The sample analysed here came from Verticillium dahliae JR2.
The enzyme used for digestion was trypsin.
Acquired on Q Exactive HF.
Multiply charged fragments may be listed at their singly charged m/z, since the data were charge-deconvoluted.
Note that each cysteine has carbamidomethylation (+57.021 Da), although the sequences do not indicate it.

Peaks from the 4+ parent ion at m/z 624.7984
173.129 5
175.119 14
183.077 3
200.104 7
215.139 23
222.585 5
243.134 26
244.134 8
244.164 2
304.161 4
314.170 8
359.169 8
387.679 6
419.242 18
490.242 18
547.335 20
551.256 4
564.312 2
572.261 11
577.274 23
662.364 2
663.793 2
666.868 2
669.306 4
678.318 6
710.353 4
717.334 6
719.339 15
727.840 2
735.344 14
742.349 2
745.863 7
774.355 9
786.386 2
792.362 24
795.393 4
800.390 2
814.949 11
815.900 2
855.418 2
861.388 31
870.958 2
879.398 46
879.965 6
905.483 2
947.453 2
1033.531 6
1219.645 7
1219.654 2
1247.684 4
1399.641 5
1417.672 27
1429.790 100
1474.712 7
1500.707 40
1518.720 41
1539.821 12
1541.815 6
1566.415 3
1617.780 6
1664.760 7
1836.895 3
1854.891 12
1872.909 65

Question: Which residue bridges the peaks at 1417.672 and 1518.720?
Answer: gap=101.048; residue=threonine (T); residue mass=101.048

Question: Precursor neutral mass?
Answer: Result 2495.164 Da; calc: (m/z − 1.00728) × 4.

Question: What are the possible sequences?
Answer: KDAEQFLANREDTVSGGTSWER
Match confidence: 99%

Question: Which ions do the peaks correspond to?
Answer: 175.119 is y1; 304.161 is y2; 359.169 is y6-H2O^2; 387.679 is y7-H2O^2; 490.242 is y3; 572.261 is b5; 577.274 is y4; 678.318 is y5; 717.334 is y6-H2O; 719.339 is b6; 735.344 is y6; 774.355 is y7-H2O; 792.362 is y7; 800.390 is b14-H2O^2; 861.388 is y8-H2O; 879.398 is y8; 1399.641 is b12-H2O; 1417.672 is b12; 1500.707 is b13-H2O; 1518.720 is b13; 1617.780 is b14; 1664.760 is y15

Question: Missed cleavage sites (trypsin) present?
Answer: 2, on the C-terminal side of K1 and R10.

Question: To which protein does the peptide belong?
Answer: Clathrin light chain (BJF96_g9597, A0AA45AHH2), residues 176 to 197; number of other genes with the same peptide: 1.

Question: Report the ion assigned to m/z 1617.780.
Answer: It is b14 at m/z 1617.780: the first 14 residues (KDAEQFLANREDTV), charge 1+.